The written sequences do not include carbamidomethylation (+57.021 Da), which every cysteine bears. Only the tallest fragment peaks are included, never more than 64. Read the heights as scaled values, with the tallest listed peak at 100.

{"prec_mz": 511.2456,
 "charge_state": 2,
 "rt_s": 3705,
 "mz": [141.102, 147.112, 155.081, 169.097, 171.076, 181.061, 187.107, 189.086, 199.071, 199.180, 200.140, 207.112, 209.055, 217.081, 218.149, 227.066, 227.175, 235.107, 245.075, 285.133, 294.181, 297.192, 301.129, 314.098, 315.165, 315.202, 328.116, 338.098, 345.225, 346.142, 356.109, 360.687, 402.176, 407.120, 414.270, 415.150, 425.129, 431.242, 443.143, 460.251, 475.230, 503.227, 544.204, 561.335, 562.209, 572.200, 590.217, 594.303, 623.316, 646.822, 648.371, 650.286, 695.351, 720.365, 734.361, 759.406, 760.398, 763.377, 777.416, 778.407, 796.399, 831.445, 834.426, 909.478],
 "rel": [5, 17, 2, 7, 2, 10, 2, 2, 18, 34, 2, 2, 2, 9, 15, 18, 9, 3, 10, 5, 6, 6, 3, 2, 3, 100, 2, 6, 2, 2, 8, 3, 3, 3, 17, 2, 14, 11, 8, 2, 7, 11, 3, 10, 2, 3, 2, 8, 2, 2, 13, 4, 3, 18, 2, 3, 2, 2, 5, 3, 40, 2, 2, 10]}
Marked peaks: y1 +K at 147.112, y2 +A at 218.149, y3 +P at 315.202, y4 +V at 414.270, y5 +F at 561.335, y6 +S at 648.371, y7 +E at 777.416, b2 +ED at 245.075, y2-H2O at 200.140, y3-H2O at 297.192, y7-H2O at 759.406, b2-H2O at 227.066, b3-H2O at 356.109, b4-H2O at 443.143, a2 at 217.081, int(PA-CO) at 141.102, int(PA) at 169.097, int(SF-CO) at 207.112, int(SF) at 235.107
Assignment: EDESFVPAK
P(correct): 0.99
Theoretical neutral mass: 1020.4764 Da
Explained intensity: 48%
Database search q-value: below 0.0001
Protein: Oligopeptidase B (B9G79_03490, A0A1Z3N5E9)
Stretches of unproven order: E1-D2
Likely also present: ILTTYHFK, 2+, precursor 511.79. Ions: b2 at 227.175, y2 at 294.181, y3 at 431.242, y4 at 594.303, y5 at 695.351, y6 at 796.399, y7 at 909.478

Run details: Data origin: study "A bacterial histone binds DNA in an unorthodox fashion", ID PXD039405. Sample details: organism: Bdellovibrio bacteriovorus; material: cells; extract: whole cell extract; method: Q Exactive, HCD, 120 min gradient. Enzyme used for proteolysis: trypsin. The experiment used HCD for fragmentation.